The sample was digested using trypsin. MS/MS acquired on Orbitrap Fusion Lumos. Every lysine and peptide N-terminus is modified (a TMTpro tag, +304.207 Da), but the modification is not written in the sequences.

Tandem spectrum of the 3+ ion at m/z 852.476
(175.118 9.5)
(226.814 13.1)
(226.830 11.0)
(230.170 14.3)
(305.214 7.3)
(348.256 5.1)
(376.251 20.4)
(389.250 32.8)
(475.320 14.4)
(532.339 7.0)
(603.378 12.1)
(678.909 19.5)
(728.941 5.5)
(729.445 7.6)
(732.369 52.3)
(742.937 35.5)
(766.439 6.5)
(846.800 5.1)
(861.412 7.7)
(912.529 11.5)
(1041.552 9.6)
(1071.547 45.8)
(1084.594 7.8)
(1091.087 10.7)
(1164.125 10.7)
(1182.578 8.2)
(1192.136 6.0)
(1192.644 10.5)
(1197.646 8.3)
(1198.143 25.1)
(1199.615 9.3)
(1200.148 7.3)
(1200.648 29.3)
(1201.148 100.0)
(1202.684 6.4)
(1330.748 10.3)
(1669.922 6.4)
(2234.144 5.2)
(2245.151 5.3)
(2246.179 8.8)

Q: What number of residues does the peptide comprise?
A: The peptide is 18 residues long.

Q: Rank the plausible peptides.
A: AVGAYSAKQPLEPMDITR
Estimated confidence: 99%
Alternatives: none in contention

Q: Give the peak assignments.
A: 175.118 (y1), 305.214 (whole tag), 348.256 (a1), 376.251 (b1), 389.250 (y3), 475.320 (b2), 532.339 (b3), 603.378 (b4), 678.909 (b8^2+), 732.369 (y6), 742.937 (b9^2+), 766.439 (b5), 846.800 (p-NH3^3+), 861.412 (y7), 912.529 (b12^2+), 1071.547 (y9), 1182.578 (y10-NH3), 1199.615 (y10)

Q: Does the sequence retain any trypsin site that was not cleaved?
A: Yes, 1; the enzyme did not cut after K8.

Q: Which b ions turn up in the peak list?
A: b1, b2, b3, b4, b5, b8, b9 and b12.

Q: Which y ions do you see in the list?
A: y1, y3, y6, y7, y9 and y10.

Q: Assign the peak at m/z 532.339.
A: It is b3 at m/z 532.339: the first 3 residues (AVG), charge 1+.